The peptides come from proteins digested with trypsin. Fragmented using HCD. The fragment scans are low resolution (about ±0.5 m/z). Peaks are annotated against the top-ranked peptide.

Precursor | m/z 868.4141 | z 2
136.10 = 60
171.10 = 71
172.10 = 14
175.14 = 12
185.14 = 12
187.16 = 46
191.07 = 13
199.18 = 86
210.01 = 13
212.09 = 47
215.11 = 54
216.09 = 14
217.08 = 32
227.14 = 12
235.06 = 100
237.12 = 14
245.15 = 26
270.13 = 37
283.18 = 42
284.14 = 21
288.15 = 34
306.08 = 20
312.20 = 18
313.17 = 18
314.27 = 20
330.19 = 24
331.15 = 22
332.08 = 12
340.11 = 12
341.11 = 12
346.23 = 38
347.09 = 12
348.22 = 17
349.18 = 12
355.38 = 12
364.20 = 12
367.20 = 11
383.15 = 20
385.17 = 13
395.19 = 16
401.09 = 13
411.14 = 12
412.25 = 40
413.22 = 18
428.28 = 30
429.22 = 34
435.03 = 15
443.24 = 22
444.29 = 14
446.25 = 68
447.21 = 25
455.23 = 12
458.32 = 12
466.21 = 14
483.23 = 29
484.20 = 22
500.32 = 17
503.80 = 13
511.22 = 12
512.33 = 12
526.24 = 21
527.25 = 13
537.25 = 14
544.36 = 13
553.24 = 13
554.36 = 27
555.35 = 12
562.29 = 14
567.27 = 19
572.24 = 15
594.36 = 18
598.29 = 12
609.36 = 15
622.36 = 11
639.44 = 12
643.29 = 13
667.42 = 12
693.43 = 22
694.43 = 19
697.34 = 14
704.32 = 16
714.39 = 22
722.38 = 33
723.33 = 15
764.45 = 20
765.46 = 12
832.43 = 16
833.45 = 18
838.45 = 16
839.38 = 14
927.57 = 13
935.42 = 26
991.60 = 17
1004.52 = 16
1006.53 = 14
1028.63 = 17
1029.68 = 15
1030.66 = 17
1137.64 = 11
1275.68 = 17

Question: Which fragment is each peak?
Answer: {"235.06": "y2 +TD", "348.22": "y3 +L", "199.18": "b2 +VV", "346.23": "b3 +F", "562.29": "b5 +TD", "722.38": "b6 +C(cam)", "1004.52": "b9 +PGQ", "1275.68": "b12 +EAA", "217.08": "y2-H2O", "330.19": "y3-H2O", "443.24": "y4-H2O", "714.39": "y7-H2O", "429.22": "b4-H2O", "544.36": "b5-H2O", "704.32": "b6-H2O", "171.10": "a2", "723.33": "b6 13C"}

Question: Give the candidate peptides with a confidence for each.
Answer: VVFTDC(cam)PGQEAALLTD (near certain)

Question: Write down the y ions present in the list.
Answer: y2 and y3.

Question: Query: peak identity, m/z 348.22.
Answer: m/z 348.22 is y3: the last 3 residues (LTD), charge 1+.